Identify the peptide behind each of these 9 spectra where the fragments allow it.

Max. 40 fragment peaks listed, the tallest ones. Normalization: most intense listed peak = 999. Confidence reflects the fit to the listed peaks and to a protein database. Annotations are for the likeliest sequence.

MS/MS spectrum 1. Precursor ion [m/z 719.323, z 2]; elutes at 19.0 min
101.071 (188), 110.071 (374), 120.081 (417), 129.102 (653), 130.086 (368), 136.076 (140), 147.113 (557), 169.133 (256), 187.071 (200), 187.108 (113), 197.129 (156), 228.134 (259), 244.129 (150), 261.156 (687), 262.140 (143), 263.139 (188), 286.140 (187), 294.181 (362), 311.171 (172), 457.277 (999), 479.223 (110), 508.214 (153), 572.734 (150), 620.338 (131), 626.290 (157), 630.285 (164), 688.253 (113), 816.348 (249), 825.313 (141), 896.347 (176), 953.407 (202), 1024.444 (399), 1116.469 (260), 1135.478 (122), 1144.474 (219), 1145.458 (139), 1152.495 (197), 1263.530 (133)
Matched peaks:
mz,ion
101.071,imm Q
110.071,imm H
120.081,imm F
129.102,y1-H2O+
130.086,y1-NH3+
147.113,y1+
187.071,b2+
228.134,internal-VQ
286.140,b3+
294.181,y2+
572.734,b11++
626.290,y11++
630.285,y5+
816.348,y7+
953.407,y8+
1024.444,y9+
1135.478,y10-NH3+
1152.495,y10+
Proposed peptide: ADVQAHGEGQEFK, carrying a sodium ion in place of a proton (+21.982 Da) at an undetermined site 0.90
Precursor neutral mass: 1436.631 Da

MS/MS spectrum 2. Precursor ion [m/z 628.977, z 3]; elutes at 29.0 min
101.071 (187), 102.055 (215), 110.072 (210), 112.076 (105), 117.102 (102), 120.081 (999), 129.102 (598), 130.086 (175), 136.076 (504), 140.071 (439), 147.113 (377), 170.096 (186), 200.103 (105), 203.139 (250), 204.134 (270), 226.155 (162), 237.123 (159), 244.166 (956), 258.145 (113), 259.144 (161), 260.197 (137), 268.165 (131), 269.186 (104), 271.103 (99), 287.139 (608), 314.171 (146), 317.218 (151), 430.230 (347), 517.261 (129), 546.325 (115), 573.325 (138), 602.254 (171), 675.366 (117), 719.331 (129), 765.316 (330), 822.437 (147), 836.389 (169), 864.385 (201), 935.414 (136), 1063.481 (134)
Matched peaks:
mz,ion
101.071,imm Q
102.055,imm E
120.081,imm F
129.102,y1-H2O+
130.086,y1-NH3+
136.076,imm Y
147.113,y1+
204.134,y2+
317.218,y3+
546.325,y6+
602.254,b5+
675.366,y7+
765.316,b6+
822.437,y8+
836.389,a7+
864.385,b7+
935.414,b8+
1063.481,b9+
Proposed peptide: [+57.0215]-DSGREYVAQFEASALGK 0.55 or DSGRE[+57.0215]YVAQFEASALGK 0.10 or D[+57.0215]SGREYVAQFEASALGK 0.10 or something else 0.25
Precursor neutral mass: 1883.909 Da

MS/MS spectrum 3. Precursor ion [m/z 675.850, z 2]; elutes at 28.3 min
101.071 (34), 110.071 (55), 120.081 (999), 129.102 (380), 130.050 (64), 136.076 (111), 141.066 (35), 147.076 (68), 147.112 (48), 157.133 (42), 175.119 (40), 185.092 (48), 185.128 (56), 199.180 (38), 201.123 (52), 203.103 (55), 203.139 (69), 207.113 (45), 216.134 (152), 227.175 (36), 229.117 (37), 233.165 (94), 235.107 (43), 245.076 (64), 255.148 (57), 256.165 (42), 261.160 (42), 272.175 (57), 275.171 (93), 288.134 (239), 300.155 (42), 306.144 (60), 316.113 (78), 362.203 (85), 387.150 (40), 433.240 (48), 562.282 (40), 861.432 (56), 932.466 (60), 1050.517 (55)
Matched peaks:
mz,ion
101.071,imm Q
120.081,imm F
130.050,y1-NH3+
141.066,b2-H2O+
147.076,y1+
157.133,internal-LA-CO
185.128,internal-LA
201.123,internal-ID-CO
207.113,internal-SF-CO
216.134,internal-SK
229.117,internal-ID
233.165,internal-FL-CO
235.107,internal-SF
245.076,internal-DE
256.165,internal-LAA
261.160,internal-FL
275.171,y2+
288.134,b3-H2O+
300.155,internal-AID
306.144,b3+
316.113,internal-DEA
362.203,y3+
433.240,y4+
562.282,y5+
861.432,y8+
932.466,y9+
Proposed peptide: ASFLAAIDEASKQ 0.99
Share of listed intensity explained: 71%; Precursor neutral mass: 1349.685 Da

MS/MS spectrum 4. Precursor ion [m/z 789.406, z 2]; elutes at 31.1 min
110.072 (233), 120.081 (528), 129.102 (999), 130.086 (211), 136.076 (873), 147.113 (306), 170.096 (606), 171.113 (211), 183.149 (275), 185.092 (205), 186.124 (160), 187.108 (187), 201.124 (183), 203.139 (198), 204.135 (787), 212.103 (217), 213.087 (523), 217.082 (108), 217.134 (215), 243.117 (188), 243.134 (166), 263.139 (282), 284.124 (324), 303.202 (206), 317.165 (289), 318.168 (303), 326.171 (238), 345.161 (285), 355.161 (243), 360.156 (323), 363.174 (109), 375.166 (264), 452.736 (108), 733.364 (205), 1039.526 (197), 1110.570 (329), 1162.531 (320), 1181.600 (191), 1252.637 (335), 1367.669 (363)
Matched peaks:
mz,ion
129.102,y1-H2O+
130.086,y1-NH3+
147.113,y1+
183.149,a2+
186.124,y2-H2O+
187.108,y2-NH3+
204.135,y2+
284.124,internal-PDA
303.202,y3+
326.171,b3+
355.161,internal-PDAA
1039.526,y9+
1110.570,y10+
1162.531,b11+
1181.600,y11+
1252.637,y12+
1367.669,y13+
Proposed peptide: LPDAAATELEELVGK plus a sodium ion in place of a proton (+21.982 Da), site not determined 0.90
Precursor neutral mass: 1576.797 Da

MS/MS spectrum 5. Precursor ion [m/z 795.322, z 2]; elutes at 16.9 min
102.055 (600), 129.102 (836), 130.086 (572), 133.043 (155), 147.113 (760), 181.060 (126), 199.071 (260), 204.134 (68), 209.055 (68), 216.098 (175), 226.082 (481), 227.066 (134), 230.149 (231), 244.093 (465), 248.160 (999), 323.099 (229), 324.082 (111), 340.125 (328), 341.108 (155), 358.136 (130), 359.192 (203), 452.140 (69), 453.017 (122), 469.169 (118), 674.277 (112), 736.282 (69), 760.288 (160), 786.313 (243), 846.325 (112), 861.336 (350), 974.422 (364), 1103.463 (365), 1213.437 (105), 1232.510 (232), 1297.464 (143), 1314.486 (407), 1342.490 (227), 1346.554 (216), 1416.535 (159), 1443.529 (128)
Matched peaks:
mz,ion
102.055,a1+
129.102,y1-H2O+
130.086,y1-NH3+
133.043,imm C(cam)
147.113,y1+
216.098,a2+
226.082,b2-H2O+
227.066,b2-NH3+
230.149,y2-H2O+
244.093,b2+
248.160,y2+
340.125,b3-H2O+
341.108,b3-NH3+
358.136,b3+
469.169,b4-H2O+
760.288,y6+
786.313,parent-H2O++
861.336,y7+
974.422,y8+
1103.463,y9+
1232.510,y10+
1314.486,a11+
1342.490,b11+
1346.554,y11+
1443.529,b12+
Proposed peptide: ENNEELTNSC[+57.0215]ETK and a sodium ion in place of a proton (+21.982 Da), position not fixed by the fragments 0.90
Precursor neutral mass: 1588.629 Da

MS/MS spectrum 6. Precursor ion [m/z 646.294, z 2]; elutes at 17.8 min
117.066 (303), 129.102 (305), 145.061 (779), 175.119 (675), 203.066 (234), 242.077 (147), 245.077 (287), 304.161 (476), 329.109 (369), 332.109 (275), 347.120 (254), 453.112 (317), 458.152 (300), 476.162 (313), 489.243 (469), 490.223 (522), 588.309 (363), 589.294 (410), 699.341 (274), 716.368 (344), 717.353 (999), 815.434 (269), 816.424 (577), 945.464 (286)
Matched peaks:
mz,ion
117.066,a2+
145.061,b2+
175.119,y1+
203.066,internal-SD
245.077,internal-DE
304.161,y2+
329.109,b4-H2O+
332.109,internal-SDE
347.120,b4+
458.152,b5-H2O+
476.162,b5+
490.223,y4+
589.294,y5+
699.341,y6-H2O+
717.353,y6+
816.424,y7+
945.464,y8+
Proposed peptide: SGSDEVQVGQ[+0.9840]ER 0.55 or SGSDEVQ[+0.9840]VGQER 0.40
Precursor neutral mass: 1290.573 Da

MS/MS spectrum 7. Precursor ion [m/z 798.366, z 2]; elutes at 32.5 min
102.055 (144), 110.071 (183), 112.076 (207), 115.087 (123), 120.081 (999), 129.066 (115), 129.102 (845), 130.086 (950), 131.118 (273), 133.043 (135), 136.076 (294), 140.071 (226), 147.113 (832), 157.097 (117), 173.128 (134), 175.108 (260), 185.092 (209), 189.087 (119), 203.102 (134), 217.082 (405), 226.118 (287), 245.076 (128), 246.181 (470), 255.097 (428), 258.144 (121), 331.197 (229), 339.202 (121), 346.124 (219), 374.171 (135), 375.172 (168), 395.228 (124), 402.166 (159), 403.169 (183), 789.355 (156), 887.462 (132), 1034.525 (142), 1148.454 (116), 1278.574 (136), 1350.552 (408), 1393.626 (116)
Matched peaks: -
Proposed peptide: none found
Precursor neutral mass: 1594.717 Da

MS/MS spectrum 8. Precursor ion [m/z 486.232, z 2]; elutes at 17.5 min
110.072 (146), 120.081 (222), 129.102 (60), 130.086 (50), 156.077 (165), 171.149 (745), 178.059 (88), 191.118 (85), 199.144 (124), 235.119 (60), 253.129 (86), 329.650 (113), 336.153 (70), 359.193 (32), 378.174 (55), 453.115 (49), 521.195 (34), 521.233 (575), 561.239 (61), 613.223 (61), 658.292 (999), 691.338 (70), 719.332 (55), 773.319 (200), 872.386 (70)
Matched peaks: -
Proposed peptide: no confident match
Precursor neutral mass: 970.449 Da

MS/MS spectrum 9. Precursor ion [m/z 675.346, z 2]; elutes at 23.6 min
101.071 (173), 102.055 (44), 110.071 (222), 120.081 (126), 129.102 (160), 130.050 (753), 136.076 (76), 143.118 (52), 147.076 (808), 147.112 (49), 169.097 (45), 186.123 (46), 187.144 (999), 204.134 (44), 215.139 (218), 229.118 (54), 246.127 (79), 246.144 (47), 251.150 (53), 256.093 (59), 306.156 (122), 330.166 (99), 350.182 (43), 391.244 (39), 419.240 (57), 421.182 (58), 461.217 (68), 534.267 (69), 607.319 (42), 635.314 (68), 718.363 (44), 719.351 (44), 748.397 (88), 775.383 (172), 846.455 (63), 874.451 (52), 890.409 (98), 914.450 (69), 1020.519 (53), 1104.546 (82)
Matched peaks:
mz,ion
101.071,imm Q
110.071,imm H
130.050,y1-NH3+
147.076,y1+
169.097,internal-PA
187.144,a2+
215.139,b2+
229.118,y2-NH3+
246.144,y2+
251.150,internal-HL
306.156,internal-PAH
330.166,b3+
419.240,internal-PAHL
421.182,internal-DPAH
607.319,a6+
635.314,b6+
748.397,b7+
1020.519,y10+
1104.546,b11+
Proposed peptide: TLDPAHLGQNGVQ 0.99
Share of listed intensity explained: 73%; Precursor neutral mass: 1348.677 Da

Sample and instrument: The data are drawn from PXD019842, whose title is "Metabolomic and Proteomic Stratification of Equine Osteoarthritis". The biological material was derived from Equus caballus. The protease here was trypsin. Analysis was carried out on Q Exactive.